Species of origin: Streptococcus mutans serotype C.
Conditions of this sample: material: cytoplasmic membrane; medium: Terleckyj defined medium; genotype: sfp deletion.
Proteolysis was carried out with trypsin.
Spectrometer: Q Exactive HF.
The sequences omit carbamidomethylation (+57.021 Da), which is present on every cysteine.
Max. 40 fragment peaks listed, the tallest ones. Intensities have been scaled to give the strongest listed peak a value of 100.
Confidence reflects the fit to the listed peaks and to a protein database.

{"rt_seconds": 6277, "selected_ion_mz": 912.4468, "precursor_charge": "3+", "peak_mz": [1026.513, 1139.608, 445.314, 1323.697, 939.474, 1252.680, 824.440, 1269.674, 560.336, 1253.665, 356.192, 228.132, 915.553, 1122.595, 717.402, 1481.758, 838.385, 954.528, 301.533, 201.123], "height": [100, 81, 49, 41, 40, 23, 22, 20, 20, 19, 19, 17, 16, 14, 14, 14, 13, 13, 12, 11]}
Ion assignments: 201.123 = int. LS, 228.132 = b2, 356.192 = b3, 445.314 = y4, 560.336 = y5, 824.440 = y7, 838.385 = b7, 939.474 = y8, 1026.513 = y9, 1139.608 = y10, 1252.680 = y11, 1323.697 = y12, 1481.758 = y14
Matches:
1. LNQM(+15.99)STFWTESAAILSDTYN(+0.98)GKIK - 95%
Modified residues: oxidation on M4 and deamidation on N20; Calculated monoisotopic mass: 2734.3160 Da; Bonds covered: 12 of 23; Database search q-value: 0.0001; Protein match: Maltose/maltodextrin ABC transporter, sugar-binding protein MalX (malX, Q8DT28); Neutral mass: 2734.319 Da; Order not fixed by the main ion series: L1-N2, M4-F7, W8-E10, S11-A12, T18-Y19, G21-K24